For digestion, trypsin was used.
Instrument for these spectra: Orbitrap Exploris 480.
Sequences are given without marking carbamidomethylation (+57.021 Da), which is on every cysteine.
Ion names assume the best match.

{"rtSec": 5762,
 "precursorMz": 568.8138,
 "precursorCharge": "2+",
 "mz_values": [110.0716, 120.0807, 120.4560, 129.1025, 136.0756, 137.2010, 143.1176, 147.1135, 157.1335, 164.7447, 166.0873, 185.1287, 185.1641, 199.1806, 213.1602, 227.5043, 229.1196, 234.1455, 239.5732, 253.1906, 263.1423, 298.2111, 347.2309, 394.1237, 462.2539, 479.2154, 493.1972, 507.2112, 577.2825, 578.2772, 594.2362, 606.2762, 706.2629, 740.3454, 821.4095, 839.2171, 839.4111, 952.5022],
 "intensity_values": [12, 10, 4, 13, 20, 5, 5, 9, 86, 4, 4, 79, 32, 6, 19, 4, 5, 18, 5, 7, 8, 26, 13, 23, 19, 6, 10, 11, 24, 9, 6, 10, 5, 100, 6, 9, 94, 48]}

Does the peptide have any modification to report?
Modifications to report: none.

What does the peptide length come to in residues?
Length: 10 residues.

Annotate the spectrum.
- 129.1025: y1-H2O+
- 136.0756: Y immonium
- 147.1135: y1+
- 157.1335: a2+
- 185.1287: b2+
- 185.1641: internal-IV-CO
- 213.1602: internal-IV
- 229.1196: internal-DL
- 234.1455: y2+
- 298.2111: b3+
- 347.2309: y3+
- 394.1237: internal-YDD
- 462.2539: y4+
- 507.2112: internal-YDDL
- 577.2825: y5+
- 740.3454: y6+
- 821.4095: y7-H2O+
- 839.4111: y7+
- 952.5022: y8+

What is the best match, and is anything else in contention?
ALIVYDDLSK
Match confidence: 99%